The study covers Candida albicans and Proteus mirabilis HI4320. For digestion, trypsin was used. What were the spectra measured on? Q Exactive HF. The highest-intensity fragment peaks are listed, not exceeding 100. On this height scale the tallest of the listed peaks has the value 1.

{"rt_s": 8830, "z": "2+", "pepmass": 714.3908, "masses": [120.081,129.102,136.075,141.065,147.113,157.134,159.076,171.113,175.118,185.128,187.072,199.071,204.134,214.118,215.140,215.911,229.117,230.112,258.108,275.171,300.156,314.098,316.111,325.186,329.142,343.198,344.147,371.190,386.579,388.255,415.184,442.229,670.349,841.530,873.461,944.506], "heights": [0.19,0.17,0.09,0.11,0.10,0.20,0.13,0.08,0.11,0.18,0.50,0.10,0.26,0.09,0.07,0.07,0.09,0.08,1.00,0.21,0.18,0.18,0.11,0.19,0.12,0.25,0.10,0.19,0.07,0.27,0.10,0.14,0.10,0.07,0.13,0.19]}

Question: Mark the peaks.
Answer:
  258.108 b_3
  187.072 b_2
  388.255 y_4
  204.134 y_2
  343.198 a_4
  275.171 y_3
  157.134 int(AI-CO)
  371.190 b_4
  944.506 y_10
  300.156 int(DAI)
  185.128 int(AI)
  129.102 y_1-H2O
  873.461 y_9
  159.076 a_2
  329.142 int(AAAD)
  316.111 int(ADE)
  344.147 int(DEV)
  415.184 int(ADEV)
  147.113 y_1
  229.117 int(EV)
  214.118 int(AAA)
  230.112 a_3

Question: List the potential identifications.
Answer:
#1 ADAIIAAADEVLAGK (very high)